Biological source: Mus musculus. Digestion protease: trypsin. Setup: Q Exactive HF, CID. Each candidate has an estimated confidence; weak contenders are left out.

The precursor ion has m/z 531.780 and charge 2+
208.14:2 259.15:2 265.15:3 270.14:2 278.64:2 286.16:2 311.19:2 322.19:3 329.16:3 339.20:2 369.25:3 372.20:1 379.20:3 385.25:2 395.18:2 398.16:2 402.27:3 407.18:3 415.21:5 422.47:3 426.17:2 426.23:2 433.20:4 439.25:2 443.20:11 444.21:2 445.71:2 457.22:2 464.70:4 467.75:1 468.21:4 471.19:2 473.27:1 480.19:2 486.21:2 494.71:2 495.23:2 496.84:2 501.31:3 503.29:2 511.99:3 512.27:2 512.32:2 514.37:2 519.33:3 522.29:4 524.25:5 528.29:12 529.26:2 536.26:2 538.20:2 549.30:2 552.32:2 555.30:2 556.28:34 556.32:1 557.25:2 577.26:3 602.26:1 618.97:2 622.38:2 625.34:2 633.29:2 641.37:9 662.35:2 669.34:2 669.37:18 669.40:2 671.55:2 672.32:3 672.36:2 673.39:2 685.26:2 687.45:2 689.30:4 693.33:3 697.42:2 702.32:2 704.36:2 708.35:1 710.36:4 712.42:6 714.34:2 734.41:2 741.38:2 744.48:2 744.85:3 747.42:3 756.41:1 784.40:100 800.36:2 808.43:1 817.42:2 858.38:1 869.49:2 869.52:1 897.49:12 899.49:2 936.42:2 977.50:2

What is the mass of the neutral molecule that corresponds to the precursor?
The expression (m/z − 1.00728) × 2 evaluates to 1061.545 Da.

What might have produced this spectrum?
GRDNIIDLF, probability 98%

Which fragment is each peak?
m/z 784.40: b7
m/z 556.28: b5
m/z 669.37: b6
m/z 528.29: a5
m/z 897.49: b8
m/z 443.20: b4
m/z 641.37: a6
m/z 329.16: b3
m/z 734.41: y6
m/z 426.17: b4-NH3
m/z 278.64: b5^2
m/z 869.49: a8